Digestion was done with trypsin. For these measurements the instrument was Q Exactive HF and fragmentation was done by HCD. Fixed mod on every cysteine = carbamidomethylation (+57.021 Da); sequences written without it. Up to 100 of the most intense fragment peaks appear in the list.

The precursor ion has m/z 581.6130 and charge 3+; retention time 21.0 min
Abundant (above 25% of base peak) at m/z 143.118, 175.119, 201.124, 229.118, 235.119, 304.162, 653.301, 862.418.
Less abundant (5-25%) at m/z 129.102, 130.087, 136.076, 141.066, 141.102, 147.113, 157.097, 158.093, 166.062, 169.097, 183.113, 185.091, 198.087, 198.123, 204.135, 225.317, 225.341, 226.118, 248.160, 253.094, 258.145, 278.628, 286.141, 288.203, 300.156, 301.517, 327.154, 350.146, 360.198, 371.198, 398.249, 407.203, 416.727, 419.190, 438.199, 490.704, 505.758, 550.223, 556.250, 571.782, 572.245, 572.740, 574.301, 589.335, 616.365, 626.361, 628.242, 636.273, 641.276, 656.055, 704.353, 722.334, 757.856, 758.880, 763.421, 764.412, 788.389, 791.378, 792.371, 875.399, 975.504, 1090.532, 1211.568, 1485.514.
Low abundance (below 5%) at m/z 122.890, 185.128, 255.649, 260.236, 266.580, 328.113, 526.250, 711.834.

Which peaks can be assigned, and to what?
175.119 -> y1 +R, 304.162 -> y2 +E, 419.190 -> y3 +D, 556.250 -> y4 +H, 278.628 -> y4++, 653.301 -> y5 +P, 327.154 -> y5++, 490.704 -> y8++ +PDD, 722.334 -> y12++, 757.856 -> y13++ +A, 229.118 -> b2 +DL, 300.156 -> b3 +A, 371.198 -> b4 +A, 626.361 -> b6 +VR, 763.421 -> b7 +H, 975.504 -> b9 +PD, 1090.532 -> b10 +D, 158.093 -> y1-NH3, 636.273 -> y5-NH3, 711.834 -> b13-NH3++, 201.124 -> a2, 185.128 -> LA internal, 235.119 -> HP internal, 253.094 -> HD internal, 328.113 -> PDD internal, 350.146 -> HPD internal, 398.249 -> AAVR internal

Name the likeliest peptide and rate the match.
DLAAVRHPDDPHDER (prob. 99%)

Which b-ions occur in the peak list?
b2, b3, b4, b6, b7, b9 and b10.

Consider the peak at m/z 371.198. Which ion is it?
The ion observed at m/z 371.198 is b4. It represents the first 4 residues (DLAA), charge 1+.

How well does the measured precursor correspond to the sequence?
m/z (calc) = 581.6117; error = +2.3 ppm.

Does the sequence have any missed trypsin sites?
Missed cleavage count: 1; located after R6.